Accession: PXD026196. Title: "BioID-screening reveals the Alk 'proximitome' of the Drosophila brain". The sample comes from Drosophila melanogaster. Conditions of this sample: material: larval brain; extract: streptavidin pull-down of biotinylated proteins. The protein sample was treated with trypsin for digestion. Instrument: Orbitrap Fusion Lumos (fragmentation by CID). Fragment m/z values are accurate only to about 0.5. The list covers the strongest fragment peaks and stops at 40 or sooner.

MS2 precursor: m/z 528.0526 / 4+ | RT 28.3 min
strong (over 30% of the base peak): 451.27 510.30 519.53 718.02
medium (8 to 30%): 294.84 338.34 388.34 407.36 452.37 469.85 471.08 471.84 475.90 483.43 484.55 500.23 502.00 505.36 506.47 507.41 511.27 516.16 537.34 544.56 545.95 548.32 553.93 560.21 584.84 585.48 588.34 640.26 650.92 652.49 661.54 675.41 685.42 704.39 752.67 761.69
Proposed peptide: [+304.2071]-ATAHQQHGSVISHK[+304.2071] - near certain, 99%
Mods: a TMTpro tag on the N-terminus and a TMTpro tag on K14 | Chemical formula: C79[13C]14H151N25[15N]4O26 | Monoisotopic mass: 2108.1736 Da | Mass error: +3.6 ppm | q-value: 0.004 | Precursor neutral mass: 2108.181 Da | Stretches of unproven order: A1-A3, H7-V10
Explained peaks: 451.27 (y1), 588.34 (y2), 675.41 (y3), 584.84 (y8 2+), 548.32 (b3), 685.42 (b4), 407.36 (b5 2+), 661.54 (b10 2+), 718.02 (b11 2+), 761.69 (b12 2+), 452.37 (y1 13C)